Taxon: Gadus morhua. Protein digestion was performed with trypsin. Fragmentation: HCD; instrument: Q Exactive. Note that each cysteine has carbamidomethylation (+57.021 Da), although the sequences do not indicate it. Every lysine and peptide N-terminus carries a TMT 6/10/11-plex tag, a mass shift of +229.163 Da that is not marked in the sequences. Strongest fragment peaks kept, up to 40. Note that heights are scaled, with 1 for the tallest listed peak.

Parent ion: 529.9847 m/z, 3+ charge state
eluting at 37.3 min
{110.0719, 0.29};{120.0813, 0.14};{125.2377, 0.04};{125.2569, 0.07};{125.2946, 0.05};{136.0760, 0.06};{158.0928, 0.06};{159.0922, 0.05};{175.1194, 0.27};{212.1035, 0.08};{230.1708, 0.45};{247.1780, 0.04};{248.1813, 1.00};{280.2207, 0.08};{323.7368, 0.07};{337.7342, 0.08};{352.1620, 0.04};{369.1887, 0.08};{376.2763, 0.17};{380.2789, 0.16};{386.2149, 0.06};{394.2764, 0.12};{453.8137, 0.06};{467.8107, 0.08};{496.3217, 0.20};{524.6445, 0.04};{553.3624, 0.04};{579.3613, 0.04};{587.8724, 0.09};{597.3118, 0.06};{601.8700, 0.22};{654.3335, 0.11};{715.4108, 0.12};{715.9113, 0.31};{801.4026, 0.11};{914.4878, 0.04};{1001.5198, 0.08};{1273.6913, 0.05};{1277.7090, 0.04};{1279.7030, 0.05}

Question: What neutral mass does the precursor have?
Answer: 1586.932 Da, calculated as (m/z − 1.00728) × 3.

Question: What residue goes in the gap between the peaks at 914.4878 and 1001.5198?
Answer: Gap: 87.0320 | Match: serine (S) | Residue mass: 87.0320

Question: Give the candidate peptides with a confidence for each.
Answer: KSLFGPNPNR
Confidence: very strong

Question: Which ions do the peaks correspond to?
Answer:
120.0813,Imm-F
158.0928,y1-NH3
175.1194,y1
230.1708,cleaved tag
337.7342,b2^2+
369.1887,y3-NH3
386.2149,y3
394.2764,b3^2+
467.8107,b4^2+
496.3217,b5^2+
597.3118,y5
601.8700,b7^2+
654.3335,y6
801.4026,y7
914.4878,y8
1001.5198,y9

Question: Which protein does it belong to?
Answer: ATPase H+ transporting V1 subunit E1a (atp6v1e1a, A0A8C4Z5B3), residues 228 to 237.